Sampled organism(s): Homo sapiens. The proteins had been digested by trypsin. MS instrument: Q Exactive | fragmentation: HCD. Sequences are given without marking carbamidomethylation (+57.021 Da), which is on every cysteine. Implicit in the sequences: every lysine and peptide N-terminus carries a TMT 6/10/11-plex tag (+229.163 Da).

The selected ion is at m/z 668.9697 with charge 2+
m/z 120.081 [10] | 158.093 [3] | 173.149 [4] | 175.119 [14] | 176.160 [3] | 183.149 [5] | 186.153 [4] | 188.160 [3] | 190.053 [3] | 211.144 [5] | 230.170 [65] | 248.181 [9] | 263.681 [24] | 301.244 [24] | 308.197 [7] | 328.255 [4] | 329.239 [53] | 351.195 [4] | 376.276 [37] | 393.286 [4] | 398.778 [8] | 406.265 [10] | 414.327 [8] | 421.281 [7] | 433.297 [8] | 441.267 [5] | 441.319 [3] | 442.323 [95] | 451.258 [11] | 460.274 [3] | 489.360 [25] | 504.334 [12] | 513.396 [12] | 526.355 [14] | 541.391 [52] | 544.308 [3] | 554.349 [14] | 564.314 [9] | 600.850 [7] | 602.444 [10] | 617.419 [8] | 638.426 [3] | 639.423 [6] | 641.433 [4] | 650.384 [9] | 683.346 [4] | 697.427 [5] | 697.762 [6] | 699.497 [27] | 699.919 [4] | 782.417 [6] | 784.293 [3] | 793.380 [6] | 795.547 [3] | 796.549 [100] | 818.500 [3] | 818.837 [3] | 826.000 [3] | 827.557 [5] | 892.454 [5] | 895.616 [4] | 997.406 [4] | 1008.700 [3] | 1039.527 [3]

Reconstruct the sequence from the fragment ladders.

The neutral mass of the precursor (m/z 668.9697, 2+) is 1335.925 Da.

y ladder, starting at 19.018 for water plus a proton, read from the C-terminus:
y1 376.276: +357.258 = K(+229.16)
y2 489.360: +113.084 = L/I
y3 602.444: +113.084 = L/I
y4 699.497: +97.053 = P
y5 796.549: +97.052 = P
y6 895.616: +99.067 = V
y7 1008.700: +113.084 = L/I
Intact peptide (MH+) less the final y ion: 328.23 = V with the terminal +229.16

Start at 1.007 (a proton) and follow the b series from the N-terminus:
b1 329.239: +328.232 = V with the terminal +229.16
b2 442.323: +113.084 = L/I
b3 541.391: +99.068 = V

The peptide comes out as VLVPPIIK, calculated mass 1335.926 Da. The ladders do not distinguish L from I.

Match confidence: 99%
What each peak is: 376.28: y1, 489.36: y2, 602.44: y3, 699.50: y4, 796.55: y5, 398.78: y5 2+, 895.62: y6, 1008.70: y7, 329.24: b1, 442.32: b2, 541.39: b3, 301.24: a1, 414.33: a2, 513.40: a3, 183.15: internal PI-CO, 211.14: internal PI, 308.20: internal PPI, 421.28: internal PPII, 230.17: tag ion